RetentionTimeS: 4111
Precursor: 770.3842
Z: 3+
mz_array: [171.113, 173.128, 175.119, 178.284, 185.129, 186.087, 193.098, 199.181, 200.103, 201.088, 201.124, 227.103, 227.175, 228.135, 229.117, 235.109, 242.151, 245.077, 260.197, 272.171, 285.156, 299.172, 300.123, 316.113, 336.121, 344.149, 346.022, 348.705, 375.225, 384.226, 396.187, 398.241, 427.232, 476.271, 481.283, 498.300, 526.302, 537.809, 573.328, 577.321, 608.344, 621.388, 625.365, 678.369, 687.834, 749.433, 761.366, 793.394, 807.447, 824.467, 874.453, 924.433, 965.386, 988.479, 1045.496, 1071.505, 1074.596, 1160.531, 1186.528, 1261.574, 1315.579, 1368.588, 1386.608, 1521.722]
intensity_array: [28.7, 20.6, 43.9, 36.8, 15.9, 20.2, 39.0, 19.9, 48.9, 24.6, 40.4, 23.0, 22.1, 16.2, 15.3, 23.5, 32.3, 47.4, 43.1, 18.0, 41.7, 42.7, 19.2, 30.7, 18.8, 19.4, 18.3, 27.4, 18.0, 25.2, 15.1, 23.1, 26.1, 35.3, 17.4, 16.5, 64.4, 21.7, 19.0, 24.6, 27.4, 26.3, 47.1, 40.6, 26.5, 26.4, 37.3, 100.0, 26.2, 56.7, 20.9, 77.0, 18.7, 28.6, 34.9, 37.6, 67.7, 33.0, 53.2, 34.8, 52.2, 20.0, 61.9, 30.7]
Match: LQNGVIAQVAEDFMDTTTN[Deamidated]LK
Confidence: high, 98%
Alternatives: nothing close
Chemical formula: C99H161N25O36S; Matched intensity: 41%; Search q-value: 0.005; Neutral mass: 2308.131 Da
Peak assignments: 793.394 = y7 | 924.433 = y8 | 1386.608 = y12 | 824.467 = b8 | 1186.528 = y10 | 1315.579 = y11 | 625.365 = b6 | 260.197 = y2 | 299.172 = internal-AQV | 678.369 = y6 | 1071.505 = y9 | 476.271 = y4 | 242.151 = b2 | 316.113 = internal-AED | 608.344 = b6-NH3 | 807.447 = b8-NH3 | 384.226 = internal-NGVI | 577.321 = y5 | 1368.588 = y12-H2O | 375.225 = y3 | 396.187 = b4-NH3

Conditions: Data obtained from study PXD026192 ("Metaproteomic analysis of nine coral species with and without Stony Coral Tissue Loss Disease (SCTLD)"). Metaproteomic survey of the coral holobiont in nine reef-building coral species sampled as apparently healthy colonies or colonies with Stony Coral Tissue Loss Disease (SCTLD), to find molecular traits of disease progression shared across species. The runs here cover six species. Conditions of this sample: organism: Pseudodiploria strigosa; material: coral nubbin (tissue with skeleton). Protein digestion was performed with trypsin. Measurements were performed with Orbitrap Fusion Lumos as the instrument.